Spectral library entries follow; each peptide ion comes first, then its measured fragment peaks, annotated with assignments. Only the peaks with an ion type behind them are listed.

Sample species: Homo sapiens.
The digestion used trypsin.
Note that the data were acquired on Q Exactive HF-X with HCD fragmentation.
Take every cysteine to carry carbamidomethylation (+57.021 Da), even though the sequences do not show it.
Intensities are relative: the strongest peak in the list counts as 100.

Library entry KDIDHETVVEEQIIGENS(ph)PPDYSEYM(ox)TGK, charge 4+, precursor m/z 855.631
(305.184 22) y3
(420.200 22) b7++
(452.215 20) y4
(460.728 19) b8-H2O++
(469.733 38) b8++
(519.268 31) b9++
(583.788 37) b10++
(615.285 26) y5
(620.285 21) y11-CH4SO++
(648.311 38) b11++
(652.279 100) y11++
(686.788 31) y12-H3PO4++
(712.340 89) b12++
(744.322 29) y6
(760.380 20) b13-NH3++
(768.883 48) b13++
(831.359 48) y7
(836.852 20) y15-H3PO4++
(893.388 30) y16-H3PO4++
(920.458 19) b8-H2O
(938.463 58) b8
(994.428 27) y8
(1037.530 45) b9
(1109.445 19) y9
(1142.500 18) y10-CH4SO
(1166.571 23) b10
(1206.505 74) y10
(1239.551 18) y11-CH4SO
(1295.622 26) b11
(1303.554 72) y11
(1423.689 22) b12
(1672.665 18) y15-H3PO4
ID confidence: very high

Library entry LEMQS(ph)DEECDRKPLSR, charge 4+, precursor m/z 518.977
(215.140 100) a2
(228.135 33) y4-NH3++
(243.135 57) b2
(378.746 17) y6++
(472.291 23) y4
(516.274 18) y8++
(580.791 20) y9++
(645.317 33) y10++
(702.832 25) y11++
(737.346 40) y12-H3PO4++
(801.378 34) y13-H3PO4++
ID confidence: very high